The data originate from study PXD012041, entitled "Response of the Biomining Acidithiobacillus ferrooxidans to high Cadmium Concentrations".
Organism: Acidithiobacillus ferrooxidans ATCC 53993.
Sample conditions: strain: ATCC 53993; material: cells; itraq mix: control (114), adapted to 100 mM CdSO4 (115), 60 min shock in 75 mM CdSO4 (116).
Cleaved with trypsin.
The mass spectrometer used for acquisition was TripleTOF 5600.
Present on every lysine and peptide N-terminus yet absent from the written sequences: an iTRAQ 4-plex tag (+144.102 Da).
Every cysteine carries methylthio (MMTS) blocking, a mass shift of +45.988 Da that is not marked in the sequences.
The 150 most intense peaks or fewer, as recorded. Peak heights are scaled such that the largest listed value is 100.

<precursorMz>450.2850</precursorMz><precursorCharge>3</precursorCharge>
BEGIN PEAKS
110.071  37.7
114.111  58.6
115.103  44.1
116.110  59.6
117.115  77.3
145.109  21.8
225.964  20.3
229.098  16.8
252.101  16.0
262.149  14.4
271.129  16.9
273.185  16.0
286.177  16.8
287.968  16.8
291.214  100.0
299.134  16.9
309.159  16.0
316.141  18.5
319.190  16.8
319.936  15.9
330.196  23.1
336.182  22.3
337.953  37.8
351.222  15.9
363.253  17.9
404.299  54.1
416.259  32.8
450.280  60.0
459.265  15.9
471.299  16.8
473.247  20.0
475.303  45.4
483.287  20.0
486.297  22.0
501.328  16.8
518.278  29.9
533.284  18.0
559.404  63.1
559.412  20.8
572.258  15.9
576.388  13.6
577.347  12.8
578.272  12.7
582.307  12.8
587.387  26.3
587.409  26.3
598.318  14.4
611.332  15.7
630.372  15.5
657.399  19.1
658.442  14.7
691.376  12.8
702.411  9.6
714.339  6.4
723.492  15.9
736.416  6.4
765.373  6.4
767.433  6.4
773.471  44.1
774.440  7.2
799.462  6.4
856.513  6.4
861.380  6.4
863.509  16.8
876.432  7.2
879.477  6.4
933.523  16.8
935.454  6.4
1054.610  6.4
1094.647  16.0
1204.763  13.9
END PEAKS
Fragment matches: reporter ion 114.11 | reporter ion 115.10 | reporter ion 116.11 | reporter ion 117.12 | whole tag 145.11 | TAL internal 286.18 | y1 291.21 | y2 404.30 | a3 559.41 | y4 576.39 | b3 587.41 | b4 658.44 | b5 773.47 | b6-H2O 856.51
Plausible peptides: {"KGLADTALK": "99%"}
PTMs: only the fixed ones | Molecular formula: C52[13C]9H109N14[15N]3O16 | Theoretical neutral mass: 1347.8451 Da | Matched intensity: 35% | Protein match: DNA-directed RNA polymerase subunit beta' (rpoC, A0A179B8W5) | Position in protein: 768-776 | Precursor neutral mass: 1347.833 Da